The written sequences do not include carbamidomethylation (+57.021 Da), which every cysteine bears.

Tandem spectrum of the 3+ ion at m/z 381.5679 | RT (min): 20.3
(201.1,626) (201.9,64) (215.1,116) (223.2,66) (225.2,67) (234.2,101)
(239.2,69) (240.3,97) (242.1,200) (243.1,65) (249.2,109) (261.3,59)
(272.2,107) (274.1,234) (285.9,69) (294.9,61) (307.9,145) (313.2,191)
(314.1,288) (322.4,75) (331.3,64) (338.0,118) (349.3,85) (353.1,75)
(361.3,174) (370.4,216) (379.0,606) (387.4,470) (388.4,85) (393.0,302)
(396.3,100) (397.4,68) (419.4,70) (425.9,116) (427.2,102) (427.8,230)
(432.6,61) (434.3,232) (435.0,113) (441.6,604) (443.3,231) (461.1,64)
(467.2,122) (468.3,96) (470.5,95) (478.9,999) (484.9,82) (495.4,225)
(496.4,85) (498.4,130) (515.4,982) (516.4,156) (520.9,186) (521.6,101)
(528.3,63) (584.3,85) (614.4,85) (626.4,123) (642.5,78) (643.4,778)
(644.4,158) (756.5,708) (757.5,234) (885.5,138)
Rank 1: SVAELQKIVR (confident, 99%)
Modifications: none | Elemental formula: C50H91N15O15 | Calculated monoisotopic mass: 1141.6819 Da | Mass error: -0.0 ppm | Share of listed intensity explained: 46% | Backbone bonds with an ion: 8 of 9 | Protein: Myosin-3 (myo-3, P12844) | Residues: 1535-1544 | Precursor neutral mass: 1141.682 Da | Residues whose order the peaks leave open: E4-L5
Annotated peaks: 274.1 (y2); 387.4 (y3); 515.4 (y4); 643.4 (y5); 322.4 (y5 2+); 885.5 (y7); 443.3 (y7 2+); 478.9 (y8 2+); 528.3 (y9 2+); 484.9 (b9 2+); 498.4 (y4-NH3); 379.0 (y6 2+ or b7 2+); 756.5 (y6 or b7); 388.4 (y3 13C); 516.4 (y4 13C); 644.4 (y5 13C)

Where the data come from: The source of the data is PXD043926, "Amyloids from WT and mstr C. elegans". The biological material was derived from Caenorhabditis elegans. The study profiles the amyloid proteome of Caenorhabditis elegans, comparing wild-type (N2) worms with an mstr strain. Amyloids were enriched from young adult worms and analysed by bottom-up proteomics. Conditions of this sample: strain: N2; genotype: wild type; material: whole worms; time: young adult; extract: amyloid enrichment (water-recovered, NaCl-precipitated insoluble fraction). Protease for the digest: trypsin. The peptide ions were fragmented by HCD; the mass spectrometer was Orbitrap Fusion Lumos. Fragment tolerance: 0.5 m/z.